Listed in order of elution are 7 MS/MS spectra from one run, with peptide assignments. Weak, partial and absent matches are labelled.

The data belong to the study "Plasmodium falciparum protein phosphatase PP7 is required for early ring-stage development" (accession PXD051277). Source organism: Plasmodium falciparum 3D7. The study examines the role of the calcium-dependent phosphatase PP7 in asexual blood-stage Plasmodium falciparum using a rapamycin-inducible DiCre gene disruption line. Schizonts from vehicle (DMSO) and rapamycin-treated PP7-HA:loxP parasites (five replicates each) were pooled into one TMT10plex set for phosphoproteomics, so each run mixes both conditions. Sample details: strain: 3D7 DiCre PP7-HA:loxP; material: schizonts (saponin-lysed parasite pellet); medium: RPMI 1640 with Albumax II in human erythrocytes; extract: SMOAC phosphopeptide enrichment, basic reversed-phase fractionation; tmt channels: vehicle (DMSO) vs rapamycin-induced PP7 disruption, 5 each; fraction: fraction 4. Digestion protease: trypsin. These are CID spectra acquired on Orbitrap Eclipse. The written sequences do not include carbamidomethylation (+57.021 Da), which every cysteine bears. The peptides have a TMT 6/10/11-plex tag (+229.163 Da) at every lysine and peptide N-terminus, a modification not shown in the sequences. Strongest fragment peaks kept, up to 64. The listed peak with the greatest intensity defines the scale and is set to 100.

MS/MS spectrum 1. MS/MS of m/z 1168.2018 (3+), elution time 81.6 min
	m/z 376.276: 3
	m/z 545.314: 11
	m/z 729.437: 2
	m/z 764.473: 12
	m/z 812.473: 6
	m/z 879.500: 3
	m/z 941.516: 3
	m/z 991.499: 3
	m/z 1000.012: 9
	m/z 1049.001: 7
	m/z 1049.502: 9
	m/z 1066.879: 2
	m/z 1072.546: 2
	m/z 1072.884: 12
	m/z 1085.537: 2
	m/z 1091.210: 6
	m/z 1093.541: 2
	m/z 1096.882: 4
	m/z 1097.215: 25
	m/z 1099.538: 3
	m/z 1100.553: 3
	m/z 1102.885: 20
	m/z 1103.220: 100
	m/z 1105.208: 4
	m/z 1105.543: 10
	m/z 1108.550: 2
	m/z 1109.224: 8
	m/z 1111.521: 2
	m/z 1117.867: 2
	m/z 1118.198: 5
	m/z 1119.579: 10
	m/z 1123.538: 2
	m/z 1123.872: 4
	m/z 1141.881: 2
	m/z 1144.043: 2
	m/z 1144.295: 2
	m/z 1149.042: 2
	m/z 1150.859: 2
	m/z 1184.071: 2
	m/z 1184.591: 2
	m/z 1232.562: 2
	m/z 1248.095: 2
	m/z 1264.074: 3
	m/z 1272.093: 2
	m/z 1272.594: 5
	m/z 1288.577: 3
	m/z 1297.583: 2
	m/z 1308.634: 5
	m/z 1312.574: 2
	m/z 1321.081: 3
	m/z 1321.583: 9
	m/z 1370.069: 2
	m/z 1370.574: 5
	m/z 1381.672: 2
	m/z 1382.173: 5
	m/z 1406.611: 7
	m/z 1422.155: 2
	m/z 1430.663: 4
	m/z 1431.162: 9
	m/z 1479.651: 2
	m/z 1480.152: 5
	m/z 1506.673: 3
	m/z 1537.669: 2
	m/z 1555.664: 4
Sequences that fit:
#1 SIDALT(+79.97)ENENNKNDAECS(+79.97)DSTTVK 0.90
Explained intensity: 32%
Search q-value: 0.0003
Order not fixed by the main ion series: S1-D3, A4-L5, T6-E7, N8-D14, A15-E16, C17-S18, S20-V23
Fragment ions:
376.276 y1
764.473 y5
879.500 y6
1406.611 y10
1232.562 y17(2+)
1479.651 y21(2+)
545.314 b3
729.437 b5
1049.001 b14(2+)
1149.042 b16(2+)
1370.069 b19(2+)
1108.550 y8-H3PO4
1308.634 y10-H3PO4
1248.095 y18-H3PO4(2+)
1288.577 y18-NH3(2+)
1430.663 y21-H3PO4(2+)
812.473 b6-H3PO4
941.516 b7-H3PO4
1000.012 b14-H3PO4(2+)
1321.081 b19-H3PO4(2+)
1555.664 b23-NH3(2+)
1049.502 b14(2+) M+1
1321.583 b19-H3PO4(2+) M+1
1370.574 b19(2+) M+1
1431.162 y21-H3PO4(2+) M+1
1480.152 y21(2+) M+1

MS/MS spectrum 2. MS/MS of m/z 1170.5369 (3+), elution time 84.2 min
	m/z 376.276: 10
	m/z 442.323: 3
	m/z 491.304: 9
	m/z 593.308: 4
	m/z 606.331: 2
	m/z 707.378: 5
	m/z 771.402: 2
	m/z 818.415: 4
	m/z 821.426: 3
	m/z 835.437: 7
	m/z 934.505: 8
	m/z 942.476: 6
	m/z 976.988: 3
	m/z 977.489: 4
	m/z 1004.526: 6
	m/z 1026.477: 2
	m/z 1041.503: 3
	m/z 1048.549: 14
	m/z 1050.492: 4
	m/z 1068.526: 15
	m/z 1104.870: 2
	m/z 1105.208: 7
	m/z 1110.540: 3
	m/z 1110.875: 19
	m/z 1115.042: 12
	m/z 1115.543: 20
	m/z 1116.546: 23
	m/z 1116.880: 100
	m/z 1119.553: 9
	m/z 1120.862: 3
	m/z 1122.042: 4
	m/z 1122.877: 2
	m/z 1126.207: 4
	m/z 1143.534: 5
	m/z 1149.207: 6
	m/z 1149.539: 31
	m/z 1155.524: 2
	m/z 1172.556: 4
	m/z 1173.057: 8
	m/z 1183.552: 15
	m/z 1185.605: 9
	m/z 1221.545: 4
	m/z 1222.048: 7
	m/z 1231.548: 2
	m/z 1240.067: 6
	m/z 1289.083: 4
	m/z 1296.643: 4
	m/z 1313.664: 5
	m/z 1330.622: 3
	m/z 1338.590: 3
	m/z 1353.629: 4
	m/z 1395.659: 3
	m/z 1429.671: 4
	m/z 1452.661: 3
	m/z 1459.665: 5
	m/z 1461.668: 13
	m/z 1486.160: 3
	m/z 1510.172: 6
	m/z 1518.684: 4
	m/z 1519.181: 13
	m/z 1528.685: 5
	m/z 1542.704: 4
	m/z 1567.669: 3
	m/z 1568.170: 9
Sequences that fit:
#1 VISNM(+15.99)YDDFES(+79.97)NQTNIQHNVQTDDK 0.98
Explained intensity: 49%
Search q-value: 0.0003
Order not fixed by the main ion series: V1-I2, S3-D7, N12-Q13, T14-I16
Fragment ions:
376.276 y1
491.304 y2
606.331 y3
707.378 y4
835.437 y5
934.505 y6
1048.549 y7
1185.605 y8
593.308 y8(2+)
1313.664 y9
821.426 y12(2+)
942.476 y14(2+)
1221.545 y18(2+)
442.323 b2
1068.526 b7
1183.552 b8
1330.622 b9
1459.665 b10
1567.669 b24(2+)
818.415 y5-NH3
1296.643 y9-NH3
976.988 y15-H3PO4(2+)
1041.503 y16-H3PO4(2+)
1115.042 y17-H3PO4(2+)
1155.524 y17-NH3(2+)
1172.556 y18-H3PO4(2+)
1004.526 b7-CH4SO
1119.553 b8-CH4SO
1395.659 b10-CH4SO
1528.685 b11-H3PO4
1518.684 b24-H3PO4(2+)
1149.207 precursor-CH4SO(3+)
977.489 y15-H3PO4(2+) M+1
1115.543 y17-H3PO4(2+) M+1
1173.057 y18-H3PO4(2+) M+1
1222.048 y18(2+) M+1
1519.181 b24-H3PO4(2+) M+1
1568.170 b24(2+) M+1

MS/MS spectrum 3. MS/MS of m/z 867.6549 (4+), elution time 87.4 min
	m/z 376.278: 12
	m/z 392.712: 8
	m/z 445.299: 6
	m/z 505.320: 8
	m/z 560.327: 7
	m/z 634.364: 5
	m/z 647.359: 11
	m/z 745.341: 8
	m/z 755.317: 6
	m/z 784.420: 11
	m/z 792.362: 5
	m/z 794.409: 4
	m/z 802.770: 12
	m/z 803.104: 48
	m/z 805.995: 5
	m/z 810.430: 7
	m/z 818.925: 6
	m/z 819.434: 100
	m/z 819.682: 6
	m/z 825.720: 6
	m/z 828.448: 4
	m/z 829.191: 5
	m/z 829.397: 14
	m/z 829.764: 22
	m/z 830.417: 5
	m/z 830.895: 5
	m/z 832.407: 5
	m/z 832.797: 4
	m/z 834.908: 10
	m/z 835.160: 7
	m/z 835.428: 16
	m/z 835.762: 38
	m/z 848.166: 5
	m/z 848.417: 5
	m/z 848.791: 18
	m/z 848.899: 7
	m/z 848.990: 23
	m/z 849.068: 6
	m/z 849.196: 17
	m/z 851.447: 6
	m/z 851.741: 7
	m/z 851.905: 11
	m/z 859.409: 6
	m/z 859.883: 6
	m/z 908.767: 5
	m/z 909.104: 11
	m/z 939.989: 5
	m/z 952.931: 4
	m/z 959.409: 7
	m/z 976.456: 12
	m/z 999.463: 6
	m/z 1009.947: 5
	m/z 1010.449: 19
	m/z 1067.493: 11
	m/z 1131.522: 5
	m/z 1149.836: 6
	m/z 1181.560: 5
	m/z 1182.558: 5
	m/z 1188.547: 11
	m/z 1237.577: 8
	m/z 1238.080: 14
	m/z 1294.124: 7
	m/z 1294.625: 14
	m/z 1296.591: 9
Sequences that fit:
#1 DIETNTYDDINHNEDIQNVIHSDS(+79.97)K 0.75
#2 DIETNTYDDINHNEDIQNVIHS(+79.97)DSK 0.15
The peaks do not settle the modification site.
Fragment ions, assuming the first:
376.278 y1
745.341 y4
1181.560 b8
1296.591 b9
830.895 b12(2+)
1009.947 b15(2+)
445.299 y2-H3PO4
560.327 y3-H3PO4
647.359 y4-H3PO4
784.420 y5-H3PO4
392.712 y5-H3PO4(2+)
1182.558 b8 M+1

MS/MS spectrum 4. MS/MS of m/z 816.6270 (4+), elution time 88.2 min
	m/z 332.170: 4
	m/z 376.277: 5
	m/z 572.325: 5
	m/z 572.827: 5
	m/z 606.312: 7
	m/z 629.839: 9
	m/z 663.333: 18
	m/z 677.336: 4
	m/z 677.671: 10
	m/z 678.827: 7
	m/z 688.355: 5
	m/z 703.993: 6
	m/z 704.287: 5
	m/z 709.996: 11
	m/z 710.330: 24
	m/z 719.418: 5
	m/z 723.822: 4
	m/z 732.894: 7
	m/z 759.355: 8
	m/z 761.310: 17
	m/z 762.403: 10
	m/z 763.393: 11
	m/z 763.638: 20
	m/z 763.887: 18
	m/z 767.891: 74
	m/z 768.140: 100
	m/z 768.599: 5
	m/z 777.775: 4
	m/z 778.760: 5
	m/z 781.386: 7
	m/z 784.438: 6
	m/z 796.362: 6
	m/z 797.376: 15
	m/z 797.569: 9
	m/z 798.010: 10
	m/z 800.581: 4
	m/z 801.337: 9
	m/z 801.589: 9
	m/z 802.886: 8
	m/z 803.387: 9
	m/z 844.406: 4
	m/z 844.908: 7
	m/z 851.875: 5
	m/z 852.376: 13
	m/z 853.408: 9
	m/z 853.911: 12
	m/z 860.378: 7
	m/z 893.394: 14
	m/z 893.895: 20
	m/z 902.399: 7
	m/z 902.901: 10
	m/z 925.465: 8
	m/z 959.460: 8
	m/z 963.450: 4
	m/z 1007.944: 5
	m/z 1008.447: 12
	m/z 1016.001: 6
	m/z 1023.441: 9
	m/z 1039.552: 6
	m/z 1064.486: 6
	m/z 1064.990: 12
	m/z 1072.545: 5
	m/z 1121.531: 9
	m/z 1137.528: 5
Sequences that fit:
#1 KDETAAS(+79.97)DCADTPNILYVGPHQS(+79.97)R 0.45
#2 KDET(+79.97)AASDCADTPNILYVGPHQS(+79.97)R 0.40
The peaks do not settle the modification site.
Fragment ions, assuming the first:
704.287 y5
761.310 y6
860.378 y7
1023.441 y8
781.386 y13(2+)
678.827 b8(2+)
851.875 b11(2+)
902.399 b12(2+)
1007.944 b14(2+)
1064.486 b15(2+)
606.312 y5-H3PO4
663.333 y6-H3PO4
332.170 y6-H3PO4(2+)
762.403 y7-H3PO4
925.465 y8-H3PO4
572.325 b7-H3PO4(2+)
629.839 b8-H3PO4(2+)
802.886 b11-H3PO4(2+)
853.408 b12-H3PO4(2+)
893.394 b12-H2O(2+)
572.827 b7-H3PO4(2+) M+1
803.387 b11-H3PO4(2+) M+1
853.911 b12-H3PO4(2+) M+1
893.895 b12-H2O(2+) M+1
902.901 b12(2+) M+1
1008.447 b14(2+) M+1
1064.990 b15(2+) M+1

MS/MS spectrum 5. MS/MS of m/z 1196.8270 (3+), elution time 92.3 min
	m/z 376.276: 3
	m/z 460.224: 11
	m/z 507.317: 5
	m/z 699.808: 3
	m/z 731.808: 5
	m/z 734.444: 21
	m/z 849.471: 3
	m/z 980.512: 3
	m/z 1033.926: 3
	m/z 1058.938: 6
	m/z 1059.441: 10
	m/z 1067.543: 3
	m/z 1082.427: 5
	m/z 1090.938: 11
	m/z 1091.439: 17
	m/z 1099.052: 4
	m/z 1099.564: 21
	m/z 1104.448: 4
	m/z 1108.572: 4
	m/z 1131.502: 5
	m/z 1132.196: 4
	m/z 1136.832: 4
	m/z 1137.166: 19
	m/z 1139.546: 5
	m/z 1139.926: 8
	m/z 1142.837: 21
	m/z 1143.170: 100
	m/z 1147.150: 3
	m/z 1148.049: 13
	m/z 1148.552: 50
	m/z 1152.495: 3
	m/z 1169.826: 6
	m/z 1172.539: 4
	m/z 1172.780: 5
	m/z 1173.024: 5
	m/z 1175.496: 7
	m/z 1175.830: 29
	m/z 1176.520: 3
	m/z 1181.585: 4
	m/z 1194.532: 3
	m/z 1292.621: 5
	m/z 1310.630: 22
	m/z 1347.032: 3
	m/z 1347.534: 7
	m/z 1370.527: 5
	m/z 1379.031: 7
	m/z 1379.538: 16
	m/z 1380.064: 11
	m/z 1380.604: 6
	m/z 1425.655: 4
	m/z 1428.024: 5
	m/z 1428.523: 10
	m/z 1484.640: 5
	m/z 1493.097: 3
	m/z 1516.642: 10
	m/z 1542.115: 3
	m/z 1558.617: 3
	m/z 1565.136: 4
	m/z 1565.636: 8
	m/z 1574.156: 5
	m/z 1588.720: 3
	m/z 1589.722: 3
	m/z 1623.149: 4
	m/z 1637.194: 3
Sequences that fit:
#1 DDM(+15.99)GS(+79.97)NQESRDYNYYDENSMDNIMK 0.85
#2 DDM(+15.99)GSNQES(+79.97)RDYNYYDENSMDNIMK 0.10
The peaks do not settle the modification site.
Explained intensity: 32%
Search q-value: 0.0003
Order not fixed by the main ion series: D1-D2, M3-Y14, N22-I23
Fragment ions, assuming the first:
376.276 y1
507.317 y2
734.444 y4
849.471 y5
980.512 y6
1067.543 y7
1181.585 y8
1310.630 y9
1425.655 y10
1588.720 y11
1565.136 y23(2+)
460.224 b2
1139.926 b16(2+)
1428.024 b21(2+)
1292.621 y9-H2O
1104.448 b8-H3PO4
1428.523 b10-NH3
731.808 b11-H3PO4(2+)
1090.938 b16-H3PO4(2+)
1379.031 b21-H3PO4(2+)
1175.496 precursor-CH4SO(3+)
1091.439 b16-H3PO4(2+) M+1
1379.538 b21-H3PO4(2+) M+1
1565.636 y23(2+) M+1
1589.722 y11 M+1

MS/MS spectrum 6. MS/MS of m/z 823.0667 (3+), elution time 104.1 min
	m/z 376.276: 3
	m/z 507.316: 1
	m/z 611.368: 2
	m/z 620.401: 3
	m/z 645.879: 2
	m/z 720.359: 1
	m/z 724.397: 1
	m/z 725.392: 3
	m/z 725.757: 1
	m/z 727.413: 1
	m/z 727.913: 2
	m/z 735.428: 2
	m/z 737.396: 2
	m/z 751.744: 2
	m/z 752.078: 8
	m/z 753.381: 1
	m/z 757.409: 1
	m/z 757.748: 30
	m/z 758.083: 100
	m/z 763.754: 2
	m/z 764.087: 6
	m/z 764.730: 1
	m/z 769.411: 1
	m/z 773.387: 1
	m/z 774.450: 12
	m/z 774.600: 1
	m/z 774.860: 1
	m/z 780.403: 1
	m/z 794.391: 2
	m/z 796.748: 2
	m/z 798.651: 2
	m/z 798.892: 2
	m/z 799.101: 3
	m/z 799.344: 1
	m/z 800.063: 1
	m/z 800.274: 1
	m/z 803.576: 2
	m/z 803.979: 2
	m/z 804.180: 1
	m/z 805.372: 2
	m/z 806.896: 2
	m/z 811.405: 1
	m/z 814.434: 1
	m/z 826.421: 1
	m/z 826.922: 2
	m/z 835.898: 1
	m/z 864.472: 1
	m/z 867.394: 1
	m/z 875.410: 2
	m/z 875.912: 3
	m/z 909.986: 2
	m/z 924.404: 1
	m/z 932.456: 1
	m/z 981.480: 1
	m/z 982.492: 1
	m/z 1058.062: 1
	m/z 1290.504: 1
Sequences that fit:
#1 EYLNS(+79.97)YS(+79.97)KEDIMK 0.80
#2 EY(+79.97)LNSYS(+79.97)KEDIMK 0.10
The peaks do not settle the modification site.
Fragment ions, assuming the first:
376.276 y1
507.316 y2
620.401 y3
735.428 y4
864.472 y5
611.368 y6(2+)
924.404 b10(2+)
645.879 y7-H3PO4(2+)
727.413 y8-H3PO4(2+)
753.381 b8-H3PO4(2+)
875.410 b10-H3PO4(2+)
727.913 y8-H3PO4(2+) M+1
875.912 b10-H3PO4(2+) M+1

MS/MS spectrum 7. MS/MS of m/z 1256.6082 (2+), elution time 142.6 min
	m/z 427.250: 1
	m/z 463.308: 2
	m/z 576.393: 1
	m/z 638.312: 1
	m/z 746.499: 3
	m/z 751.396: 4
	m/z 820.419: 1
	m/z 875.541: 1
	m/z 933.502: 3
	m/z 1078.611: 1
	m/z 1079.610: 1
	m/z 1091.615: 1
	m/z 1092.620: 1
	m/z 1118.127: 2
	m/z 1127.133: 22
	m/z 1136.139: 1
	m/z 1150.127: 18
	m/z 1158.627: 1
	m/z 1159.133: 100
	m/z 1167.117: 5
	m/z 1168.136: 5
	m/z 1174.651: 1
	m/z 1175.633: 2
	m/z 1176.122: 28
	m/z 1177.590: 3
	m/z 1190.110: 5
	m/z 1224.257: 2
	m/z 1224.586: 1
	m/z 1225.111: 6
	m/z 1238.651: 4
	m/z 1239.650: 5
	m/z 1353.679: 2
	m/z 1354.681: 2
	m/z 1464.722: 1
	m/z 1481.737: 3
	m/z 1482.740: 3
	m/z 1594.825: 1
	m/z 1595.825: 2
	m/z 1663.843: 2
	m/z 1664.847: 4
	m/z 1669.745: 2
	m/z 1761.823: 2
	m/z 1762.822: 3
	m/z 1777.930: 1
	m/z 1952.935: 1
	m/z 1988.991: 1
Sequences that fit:
#1 S(+79.97)QLLS(+79.97)IQDM(+15.99)SEEGLLSK 0.90
Explained intensity: 19%
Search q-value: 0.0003
Order not fixed by the main ion series: S1-L3, S10-E11, G13-L14, S16-K17
Fragment ions:
463.308 y2
576.393 y3
746.499 y5
875.541 y6
1091.615 y8
1238.651 y9
1353.679 y10
1481.737 y11
1594.825 y12
1761.823 y13
638.312 b3
751.396 b4
1174.651 y9-CH4SO
1464.722 y11-NH3
1663.843 y13-H3PO4
427.250 b2-H3PO4
820.419 b5-H3PO4
933.502 b6-H3PO4
1092.620 y8 M+1
1239.650 y9 M+1
1354.681 y10 M+1
1482.740 y11 M+1
1762.822 y13 M+1